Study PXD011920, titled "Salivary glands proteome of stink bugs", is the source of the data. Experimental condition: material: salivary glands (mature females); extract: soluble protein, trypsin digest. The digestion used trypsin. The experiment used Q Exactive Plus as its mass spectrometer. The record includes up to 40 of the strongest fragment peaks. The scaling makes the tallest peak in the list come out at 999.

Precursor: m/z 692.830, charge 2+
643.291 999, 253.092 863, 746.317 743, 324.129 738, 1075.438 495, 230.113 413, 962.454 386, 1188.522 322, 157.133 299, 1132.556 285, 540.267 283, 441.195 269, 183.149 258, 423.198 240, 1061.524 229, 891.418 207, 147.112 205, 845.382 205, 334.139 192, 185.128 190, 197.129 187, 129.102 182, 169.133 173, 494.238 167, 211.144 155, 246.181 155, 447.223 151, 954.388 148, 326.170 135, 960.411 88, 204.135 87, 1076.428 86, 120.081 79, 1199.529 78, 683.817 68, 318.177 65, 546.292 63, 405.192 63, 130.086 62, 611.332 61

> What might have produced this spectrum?
#1 DHAVAAMEELNGK, 99%

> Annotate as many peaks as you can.
253.092: b2
324.129: b3
962.454: y9
1132.556: y11
423.198: b4
1061.524: y10
891.418: y8
147.112: y1
129.102: y1-H2O
494.238: b5
954.388: b9
204.135: y2
683.817: parent-H2O²⁺
318.177: y3
405.192: b4-H2O
130.086: y1-NH3

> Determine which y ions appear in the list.
y1, y2, y3, y8, y9, y10 and y11.

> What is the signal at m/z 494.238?
What appears at m/z 494.238 is b5, namely the first 5 residues (DHAVA), charge 1+.

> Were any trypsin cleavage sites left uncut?
Missed cleavages: none.